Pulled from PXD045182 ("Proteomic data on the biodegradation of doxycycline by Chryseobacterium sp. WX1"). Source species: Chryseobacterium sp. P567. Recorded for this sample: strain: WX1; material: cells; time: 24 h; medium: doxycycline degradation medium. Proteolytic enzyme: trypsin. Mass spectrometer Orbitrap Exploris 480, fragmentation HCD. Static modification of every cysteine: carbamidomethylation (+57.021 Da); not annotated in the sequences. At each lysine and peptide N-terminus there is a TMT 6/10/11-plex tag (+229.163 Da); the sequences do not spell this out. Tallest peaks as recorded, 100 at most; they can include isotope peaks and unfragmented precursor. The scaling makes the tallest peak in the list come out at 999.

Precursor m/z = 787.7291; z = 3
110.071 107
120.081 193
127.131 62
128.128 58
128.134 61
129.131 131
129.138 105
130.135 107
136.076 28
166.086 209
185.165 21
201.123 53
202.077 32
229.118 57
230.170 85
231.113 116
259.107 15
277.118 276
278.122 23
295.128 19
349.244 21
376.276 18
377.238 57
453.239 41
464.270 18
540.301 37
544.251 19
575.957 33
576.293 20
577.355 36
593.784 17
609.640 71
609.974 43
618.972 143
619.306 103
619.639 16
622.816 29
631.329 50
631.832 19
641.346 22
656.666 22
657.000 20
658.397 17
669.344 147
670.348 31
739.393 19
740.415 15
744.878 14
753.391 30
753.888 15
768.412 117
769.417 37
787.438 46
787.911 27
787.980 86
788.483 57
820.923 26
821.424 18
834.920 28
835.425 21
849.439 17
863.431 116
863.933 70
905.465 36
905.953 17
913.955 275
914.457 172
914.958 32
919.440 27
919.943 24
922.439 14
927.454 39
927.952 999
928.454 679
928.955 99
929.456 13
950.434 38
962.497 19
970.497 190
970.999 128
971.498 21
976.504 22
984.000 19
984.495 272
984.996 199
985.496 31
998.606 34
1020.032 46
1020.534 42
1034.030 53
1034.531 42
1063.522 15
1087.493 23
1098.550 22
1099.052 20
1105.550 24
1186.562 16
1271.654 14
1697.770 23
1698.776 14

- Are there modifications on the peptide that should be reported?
  No.

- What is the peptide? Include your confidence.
  FYEVHAERPFYGELVEF (prob. 0.99)

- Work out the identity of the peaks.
  y1 = 166.09, y2 = 295.13, b1 = 377.24, b2 = 540.30, b3 = 669.34, b4 = 768.41, b5 = 905.47, b5++ = 453.24, b6 = 976.50, b7 = 1105.55, b8++ = 631.33, b10++ = 753.39, b11++ = 834.92, b12++ = 863.43, b13++ = 927.95, b14++ = 984.50, b15++ = 1034.03, b16++ = 1098.55, y2-H2O = 277.12, b8-NH3++ = 622.82, b10-NH3++ = 744.88, b13-NH3++ = 919.44, a1 = 349.24, a3 = 641.35, a4 = 740.42, internal EV-CO = 201.12, internal EV = 229.12, H immonium = 110.07, F immonium = 120.08, Y immonium = 136.08, cleaved tag = 230.17, tag reporter = 127.13, tag reporter = 128.13, tag reporter = 128.13, tag reporter = 129.13, tag reporter = 129.14, tag reporter = 130.14, y2-H2O iso1 = 278.12, b8++ iso1 = 631.83, b3 iso1 = 670.35, b10++ iso1 = 753.89, b4 iso1 = 769.42, b11++ iso1 = 835.43, b12++ iso1 = 863.93, b13-NH3++ iso1 = 919.94, b13++ iso1 = 928.45, b13++ iso2 = 928.96, b13++ iso3 = 929.46, b14++ iso1 = 985.00, b14++ iso2 = 985.50, b15++ iso1 = 1034.53, b16++ iso1 = 1099.05